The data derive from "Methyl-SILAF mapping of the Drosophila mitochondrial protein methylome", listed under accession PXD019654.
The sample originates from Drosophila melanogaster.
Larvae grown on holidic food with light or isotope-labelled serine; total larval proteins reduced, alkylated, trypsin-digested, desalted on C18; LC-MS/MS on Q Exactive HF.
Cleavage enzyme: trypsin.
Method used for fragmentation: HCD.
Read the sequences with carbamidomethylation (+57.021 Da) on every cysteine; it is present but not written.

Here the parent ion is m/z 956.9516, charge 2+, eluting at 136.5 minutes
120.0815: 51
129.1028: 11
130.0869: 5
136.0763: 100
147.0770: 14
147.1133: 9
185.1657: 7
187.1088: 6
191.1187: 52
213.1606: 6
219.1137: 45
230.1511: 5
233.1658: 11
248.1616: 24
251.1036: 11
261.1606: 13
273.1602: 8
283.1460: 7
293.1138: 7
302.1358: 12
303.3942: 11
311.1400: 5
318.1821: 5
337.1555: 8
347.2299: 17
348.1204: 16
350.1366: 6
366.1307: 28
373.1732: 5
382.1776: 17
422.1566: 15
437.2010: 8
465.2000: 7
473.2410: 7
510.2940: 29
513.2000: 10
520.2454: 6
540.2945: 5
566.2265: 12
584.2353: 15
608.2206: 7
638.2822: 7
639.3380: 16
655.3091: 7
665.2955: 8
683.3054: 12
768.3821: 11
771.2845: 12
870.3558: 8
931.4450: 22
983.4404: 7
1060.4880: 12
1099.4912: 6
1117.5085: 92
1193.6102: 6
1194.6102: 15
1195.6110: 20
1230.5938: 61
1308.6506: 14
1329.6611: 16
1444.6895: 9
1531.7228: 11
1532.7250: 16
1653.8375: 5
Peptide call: AFYSDVLGEYEEYVTK
ID confidence: confident, 99%
Other possibilities: none close
Molecular formula: C89H125N17O30; Calculated monoisotopic mass: 1911.8778 Da; Protein match: Ornithine aminotransferase, mitochondrial (Oat, Q9VW26); Observed mass: 1911.889 Da
Peak annotations:
m/z 147.11: y(1)+
m/z 248.16: y(2)+
m/z 347.23: y(3)+
m/z 510.29: y(4)+
m/z 639.34: y(5)+
m/z 768.38: y(6)+
m/z 931.45: y(7)+
m/z 1060.49: y(8)+
m/z 1117.51: y(9)+
m/z 1230.59: y(10)+
m/z 1329.66: y(11)+
m/z 1444.69: y(12)+
m/z 1531.72: y(13)+
m/z 219.11: b(2)+
m/z 382.18: b(3)+
m/z 584.24: b(5)+
m/z 683.31: b(6)+
m/z 129.10: y(1)-H2O+
m/z 130.09: y(1)-NH3+
m/z 230.15: y(2)-H2O+
m/z 1099.49: y(9)-H2O+
m/z 566.23: b(5)-H2O+
m/z 665.30: b(6)-H2O+
m/z 191.12: a(2)+
m/z 655.31: a(6)+
m/z 185.17: internal VL-CO
m/z 213.16: internal VL
m/z 251.10: internal YS
m/z 283.15: internal FY-CO
m/z 293.11: internal EY
m/z 302.14: internal SDV
m/z 311.14: internal FY
m/z 348.12: internal YSD-H2O
m/z 350.14: internal GEY
m/z 366.13: internal YSD
m/z 422.16: internal EYE
m/z 465.20: internal YSDV
m/z 513.20: internal FYSD
m/z 120.08: immonium F
m/z 136.08: immonium Y
m/z 1532.73: y(13)+ M+1